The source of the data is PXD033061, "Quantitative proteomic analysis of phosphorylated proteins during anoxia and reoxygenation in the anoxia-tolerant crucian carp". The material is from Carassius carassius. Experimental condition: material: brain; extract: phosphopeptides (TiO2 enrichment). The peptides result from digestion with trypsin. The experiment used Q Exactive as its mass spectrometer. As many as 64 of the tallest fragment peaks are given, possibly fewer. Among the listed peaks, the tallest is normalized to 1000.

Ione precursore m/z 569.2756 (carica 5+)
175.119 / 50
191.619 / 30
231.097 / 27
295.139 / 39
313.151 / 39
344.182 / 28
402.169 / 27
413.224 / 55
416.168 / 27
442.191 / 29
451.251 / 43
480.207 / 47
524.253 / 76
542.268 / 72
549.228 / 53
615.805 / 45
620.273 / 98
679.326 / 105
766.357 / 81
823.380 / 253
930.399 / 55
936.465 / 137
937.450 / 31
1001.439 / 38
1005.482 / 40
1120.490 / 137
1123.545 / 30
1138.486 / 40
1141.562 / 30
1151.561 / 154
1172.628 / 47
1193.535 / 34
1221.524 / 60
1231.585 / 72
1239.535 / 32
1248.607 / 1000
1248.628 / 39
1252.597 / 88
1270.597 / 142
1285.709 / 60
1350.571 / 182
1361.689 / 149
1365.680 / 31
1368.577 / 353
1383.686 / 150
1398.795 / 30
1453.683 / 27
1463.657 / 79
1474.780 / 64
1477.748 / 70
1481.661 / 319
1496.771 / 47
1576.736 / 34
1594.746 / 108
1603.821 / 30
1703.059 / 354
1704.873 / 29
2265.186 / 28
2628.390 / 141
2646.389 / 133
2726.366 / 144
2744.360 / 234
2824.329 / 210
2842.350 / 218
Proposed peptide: RRS[+79.9663]S[+79.9663]ALVAHTELLPSQLGSHETHR (99%)
Modified residues: phosphorylation on S3 and phosphorylation on S4
Chemical formula: C113H190N40O42P2
Precursor error: -0.7 ppm
Order taken from the database: R1-S3, S4-L6, S15-Q16, T22-H23
Marked peaks: 175.119 y1 | 191.619 b3-H3PO4++ | 231.097 int(TE) | 295.139 int(PSQ-H2O) | 313.151 int(PSQ) | 344.182 int(TEL) | 413.224 y3 | 416.168 b6++ | 480.207 b3 | 524.253 y4-H2O | 542.268 y4 | 549.228 b4-H3PO4 | 615.805 y11-H2O++ | 620.273 b10++ | 679.326 y5 | 766.357 y6 | 823.380 y7 | 930.399 b7 | 936.465 y8 | 1001.439 b8 | 1120.490 b9-H2O | 1138.486 b9 | 1141.562 b10-H3PO4 | 1151.561 y10 | 1221.524 b10-H2O | 1231.585 y11-NH3 | 1239.535 b10 | 1248.607 y11 | 1270.597 b11-H3PO4 | 1350.571 b11-H2O | 1361.689 y12 | 1368.577 b11 | 1383.686 b12-H3PO4 | 1463.657 b12-H2O | 1474.780 y13 | 1481.661 b12 | 1496.771 b13-H3PO4 | 1576.736 b13-H2O | 1594.746 b13 | 1603.821 y14 | 1704.873 y15 | 2265.186 y21-H3PO4 | 2842.350 parent